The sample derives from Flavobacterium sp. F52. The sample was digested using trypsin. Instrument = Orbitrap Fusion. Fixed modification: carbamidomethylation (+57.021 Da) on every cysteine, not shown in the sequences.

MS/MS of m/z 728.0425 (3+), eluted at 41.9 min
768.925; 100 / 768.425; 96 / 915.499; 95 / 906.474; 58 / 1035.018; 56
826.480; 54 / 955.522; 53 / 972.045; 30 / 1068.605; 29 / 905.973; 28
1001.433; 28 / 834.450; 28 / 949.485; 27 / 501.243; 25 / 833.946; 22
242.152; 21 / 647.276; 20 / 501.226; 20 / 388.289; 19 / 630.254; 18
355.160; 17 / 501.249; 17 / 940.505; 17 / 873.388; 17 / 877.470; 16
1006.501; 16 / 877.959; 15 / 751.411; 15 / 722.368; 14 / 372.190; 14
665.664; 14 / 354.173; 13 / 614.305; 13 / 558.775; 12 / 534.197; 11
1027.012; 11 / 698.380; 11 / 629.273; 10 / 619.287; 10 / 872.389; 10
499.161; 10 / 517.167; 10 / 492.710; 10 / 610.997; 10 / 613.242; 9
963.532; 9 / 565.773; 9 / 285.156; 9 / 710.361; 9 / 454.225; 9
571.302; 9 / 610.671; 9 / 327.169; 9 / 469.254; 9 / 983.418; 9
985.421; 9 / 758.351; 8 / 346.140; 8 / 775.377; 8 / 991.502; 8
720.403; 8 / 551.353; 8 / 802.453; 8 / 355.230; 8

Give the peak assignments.
  285.156 b3
  354.173 b4-H2O
  355.160 b4-NH3
  372.190 b4
  388.289 y3
  469.254 y8-H2O++
  551.353 y4
  619.287 a7
  629.273 b7-H2O
  630.254 b7-NH3
  647.276 b7
  722.368 p-NH3+++
  768.425 y13++
  768.925 y13++ iso1
  826.480 y7
  833.946 y14++
  834.450 y14++ iso1
  872.389 b9
  877.470 y15++
  905.973 y16++
  906.474 y16++ iso1
  949.485 y17++
  955.522 y8
  983.418 b10-H2O
  1001.433 b10
  1006.501 y18++
  1035.018 y19++
  1068.605 y9

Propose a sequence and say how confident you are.
IGNSGSMPQEIIEGFAYLKK (confidence 0.99)